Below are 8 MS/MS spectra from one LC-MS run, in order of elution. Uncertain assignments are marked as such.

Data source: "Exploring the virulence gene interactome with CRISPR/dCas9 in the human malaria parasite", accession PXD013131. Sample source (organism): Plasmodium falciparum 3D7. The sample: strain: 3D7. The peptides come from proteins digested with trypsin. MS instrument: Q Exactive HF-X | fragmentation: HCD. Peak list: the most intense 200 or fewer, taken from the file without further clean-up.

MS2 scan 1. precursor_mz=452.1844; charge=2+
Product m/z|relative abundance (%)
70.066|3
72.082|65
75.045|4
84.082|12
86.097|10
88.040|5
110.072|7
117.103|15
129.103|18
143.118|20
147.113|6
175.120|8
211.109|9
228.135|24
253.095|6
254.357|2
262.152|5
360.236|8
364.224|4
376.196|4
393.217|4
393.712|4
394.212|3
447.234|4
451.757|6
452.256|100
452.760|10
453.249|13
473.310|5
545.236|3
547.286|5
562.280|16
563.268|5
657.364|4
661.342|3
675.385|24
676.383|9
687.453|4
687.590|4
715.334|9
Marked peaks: no ion series assigned
Proposed peptide: unidentified

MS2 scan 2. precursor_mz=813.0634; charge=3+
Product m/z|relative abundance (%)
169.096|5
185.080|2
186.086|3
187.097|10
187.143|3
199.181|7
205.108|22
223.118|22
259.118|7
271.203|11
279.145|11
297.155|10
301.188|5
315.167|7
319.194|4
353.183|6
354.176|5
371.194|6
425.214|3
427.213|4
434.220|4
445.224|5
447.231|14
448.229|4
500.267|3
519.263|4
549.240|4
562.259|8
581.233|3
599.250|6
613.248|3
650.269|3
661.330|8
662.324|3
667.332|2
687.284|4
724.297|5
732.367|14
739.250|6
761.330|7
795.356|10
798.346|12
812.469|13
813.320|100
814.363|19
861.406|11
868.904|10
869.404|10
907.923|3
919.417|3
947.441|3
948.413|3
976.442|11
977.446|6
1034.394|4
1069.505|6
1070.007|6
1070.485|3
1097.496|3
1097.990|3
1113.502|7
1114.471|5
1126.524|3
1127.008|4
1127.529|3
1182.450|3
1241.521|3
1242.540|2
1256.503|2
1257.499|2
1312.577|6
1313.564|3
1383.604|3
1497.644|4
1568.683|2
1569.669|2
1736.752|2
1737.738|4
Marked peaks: no ion series assigned
Proposed peptide: unassigned

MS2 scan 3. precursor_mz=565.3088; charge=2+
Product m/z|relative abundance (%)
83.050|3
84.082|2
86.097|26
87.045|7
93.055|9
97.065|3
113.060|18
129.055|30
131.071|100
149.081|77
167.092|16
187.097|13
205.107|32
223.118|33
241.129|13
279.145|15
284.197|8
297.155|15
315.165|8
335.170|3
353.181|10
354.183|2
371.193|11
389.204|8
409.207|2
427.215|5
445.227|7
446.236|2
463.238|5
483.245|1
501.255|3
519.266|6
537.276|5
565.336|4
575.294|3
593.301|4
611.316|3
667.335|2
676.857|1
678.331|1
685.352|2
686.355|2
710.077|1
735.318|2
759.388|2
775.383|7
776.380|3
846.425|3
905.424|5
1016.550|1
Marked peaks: 678.331 [y6], 775.383 [y7], 846.425 [y8], 284.197 [b3], 84.082 [immonium K-NH3], 86.097 [immonium L/I], 776.380 [y7 13C]
Proposed peptide: LGLAPSSIDEK (uncertain, 50%)

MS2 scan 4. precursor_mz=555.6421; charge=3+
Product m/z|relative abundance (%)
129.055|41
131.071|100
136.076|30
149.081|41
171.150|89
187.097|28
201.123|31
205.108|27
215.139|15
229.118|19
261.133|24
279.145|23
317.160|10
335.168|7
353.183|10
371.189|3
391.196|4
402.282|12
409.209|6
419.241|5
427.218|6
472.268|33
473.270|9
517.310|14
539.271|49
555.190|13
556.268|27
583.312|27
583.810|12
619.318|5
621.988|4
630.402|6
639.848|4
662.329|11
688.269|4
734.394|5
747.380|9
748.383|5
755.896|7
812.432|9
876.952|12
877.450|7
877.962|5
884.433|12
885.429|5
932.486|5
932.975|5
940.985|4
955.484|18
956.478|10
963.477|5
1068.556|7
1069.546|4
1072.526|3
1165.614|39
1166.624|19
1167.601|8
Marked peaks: 955.484 [y7], 1068.556 [y8], 1165.614 [y9], 583.312 [y9++], 639.848 [y10++], 171.150 [a2], 583.810 [y9++ 13C], 1166.624 [y9 13C]
Proposed peptide: VVSTLPITHQDWLR (favoured, 70%)

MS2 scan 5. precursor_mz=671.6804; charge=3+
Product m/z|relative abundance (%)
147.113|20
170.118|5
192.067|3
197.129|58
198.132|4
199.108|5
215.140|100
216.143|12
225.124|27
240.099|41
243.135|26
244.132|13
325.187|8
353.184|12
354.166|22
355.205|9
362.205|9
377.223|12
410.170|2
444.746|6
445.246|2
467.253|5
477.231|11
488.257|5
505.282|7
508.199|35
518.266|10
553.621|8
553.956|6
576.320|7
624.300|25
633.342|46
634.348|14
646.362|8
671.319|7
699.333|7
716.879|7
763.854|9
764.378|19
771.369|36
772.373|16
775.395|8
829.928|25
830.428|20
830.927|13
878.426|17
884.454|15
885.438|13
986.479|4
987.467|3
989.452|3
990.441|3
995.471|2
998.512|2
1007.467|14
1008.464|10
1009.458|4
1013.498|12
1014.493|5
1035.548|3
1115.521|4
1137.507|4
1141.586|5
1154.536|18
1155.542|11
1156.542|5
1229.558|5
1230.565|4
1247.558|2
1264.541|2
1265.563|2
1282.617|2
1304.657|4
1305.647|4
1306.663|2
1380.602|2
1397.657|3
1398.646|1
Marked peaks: no ion series assigned
Proposed peptide: no confident match

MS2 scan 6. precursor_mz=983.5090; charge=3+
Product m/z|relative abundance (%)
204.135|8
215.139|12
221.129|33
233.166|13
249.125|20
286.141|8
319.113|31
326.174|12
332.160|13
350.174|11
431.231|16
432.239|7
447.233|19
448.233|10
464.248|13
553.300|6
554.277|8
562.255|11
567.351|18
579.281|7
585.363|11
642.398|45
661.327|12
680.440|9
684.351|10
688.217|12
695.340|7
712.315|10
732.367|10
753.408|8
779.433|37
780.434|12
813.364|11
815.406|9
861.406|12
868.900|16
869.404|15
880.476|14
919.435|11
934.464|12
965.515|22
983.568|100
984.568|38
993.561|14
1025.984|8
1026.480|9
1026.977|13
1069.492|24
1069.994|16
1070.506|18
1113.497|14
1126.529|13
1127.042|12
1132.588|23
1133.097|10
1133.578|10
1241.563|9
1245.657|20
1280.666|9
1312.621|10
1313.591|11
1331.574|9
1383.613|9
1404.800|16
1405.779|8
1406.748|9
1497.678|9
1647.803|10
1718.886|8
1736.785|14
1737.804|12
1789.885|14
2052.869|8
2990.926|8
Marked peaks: no ion series assigned
Proposed peptide: none found

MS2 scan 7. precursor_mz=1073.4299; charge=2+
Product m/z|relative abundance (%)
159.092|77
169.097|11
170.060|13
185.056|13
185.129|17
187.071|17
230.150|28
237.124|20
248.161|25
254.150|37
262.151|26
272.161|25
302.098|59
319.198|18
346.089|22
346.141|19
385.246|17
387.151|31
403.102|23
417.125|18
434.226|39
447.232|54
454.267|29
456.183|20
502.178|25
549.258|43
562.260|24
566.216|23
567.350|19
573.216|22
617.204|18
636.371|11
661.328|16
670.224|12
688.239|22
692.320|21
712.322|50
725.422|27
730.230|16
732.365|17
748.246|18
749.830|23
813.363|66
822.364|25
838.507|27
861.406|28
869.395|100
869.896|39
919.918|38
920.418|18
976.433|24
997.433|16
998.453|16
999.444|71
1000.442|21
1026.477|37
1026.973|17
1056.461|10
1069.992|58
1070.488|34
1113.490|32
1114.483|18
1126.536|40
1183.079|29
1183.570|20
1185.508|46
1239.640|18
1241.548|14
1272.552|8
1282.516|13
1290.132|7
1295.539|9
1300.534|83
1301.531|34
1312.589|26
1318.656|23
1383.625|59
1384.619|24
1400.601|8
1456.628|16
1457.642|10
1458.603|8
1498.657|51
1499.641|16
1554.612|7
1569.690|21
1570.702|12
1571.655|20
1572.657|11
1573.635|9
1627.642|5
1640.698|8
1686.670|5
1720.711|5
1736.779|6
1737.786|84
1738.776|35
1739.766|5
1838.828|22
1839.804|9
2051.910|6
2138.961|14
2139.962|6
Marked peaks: no ion series assigned
Proposed peptide: unidentified

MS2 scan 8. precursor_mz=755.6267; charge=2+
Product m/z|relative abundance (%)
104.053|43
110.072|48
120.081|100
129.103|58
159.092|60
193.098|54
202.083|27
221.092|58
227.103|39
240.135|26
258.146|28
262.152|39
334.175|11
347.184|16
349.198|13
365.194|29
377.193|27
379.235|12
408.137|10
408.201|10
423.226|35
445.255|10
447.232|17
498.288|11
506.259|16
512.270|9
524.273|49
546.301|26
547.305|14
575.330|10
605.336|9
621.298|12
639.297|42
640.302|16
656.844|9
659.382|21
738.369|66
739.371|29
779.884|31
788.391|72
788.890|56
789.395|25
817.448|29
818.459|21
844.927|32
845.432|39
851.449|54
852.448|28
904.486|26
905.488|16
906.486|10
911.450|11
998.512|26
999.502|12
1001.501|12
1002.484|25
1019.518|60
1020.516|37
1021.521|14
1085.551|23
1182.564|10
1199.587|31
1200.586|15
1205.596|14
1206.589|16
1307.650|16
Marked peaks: no ion series assigned
Proposed peptide: no confident match